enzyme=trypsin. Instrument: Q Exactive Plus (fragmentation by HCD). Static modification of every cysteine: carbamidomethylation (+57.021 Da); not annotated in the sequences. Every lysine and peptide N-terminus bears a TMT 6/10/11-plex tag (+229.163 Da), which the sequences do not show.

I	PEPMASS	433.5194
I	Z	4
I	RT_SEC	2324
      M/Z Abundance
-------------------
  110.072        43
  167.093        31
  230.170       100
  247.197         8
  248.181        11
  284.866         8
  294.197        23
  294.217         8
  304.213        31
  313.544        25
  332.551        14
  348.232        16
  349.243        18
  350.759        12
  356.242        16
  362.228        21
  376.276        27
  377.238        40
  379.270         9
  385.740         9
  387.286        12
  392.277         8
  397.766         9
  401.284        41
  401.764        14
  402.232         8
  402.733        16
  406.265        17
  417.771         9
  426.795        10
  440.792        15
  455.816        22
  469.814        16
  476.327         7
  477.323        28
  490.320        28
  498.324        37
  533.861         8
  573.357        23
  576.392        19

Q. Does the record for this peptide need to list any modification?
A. Yes, the peptide is modified: oxidation on M7.

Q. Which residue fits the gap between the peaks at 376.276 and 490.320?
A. The gap comes to 114.044. The residue that fits is asparagine (N), residue mass 114.043.

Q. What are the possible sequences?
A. KLTHGVM(ox)NK
Chance of being right: 0.99
Not ruled out: n/a

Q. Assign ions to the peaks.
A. [(230.170, "whole tag"), (110.072, "imm(H)"), (401.284, "b3^2"), (498.324, "b5^2"), (490.320, "y2"), (376.276, "y1"), (313.544, "b4^3"), (573.357, "y3-CH4SO"), (469.814, "b4^2"), (332.551, "b5^3"), (350.759, "b2^2"), (294.217, "b1^2"), (392.277, "b3-H2O^2")]

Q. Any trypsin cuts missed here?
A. After K1; 1 in total.

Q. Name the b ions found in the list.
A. b1, b2, b3, b4 and b5.

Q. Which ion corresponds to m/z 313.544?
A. You are looking at b4^3 at m/z 313.544, which corresponds to the first 4 residues (KLTH), charge 3+.

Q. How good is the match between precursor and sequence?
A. The m/z calculates to 433.5193, so the error is +0.2 ppm.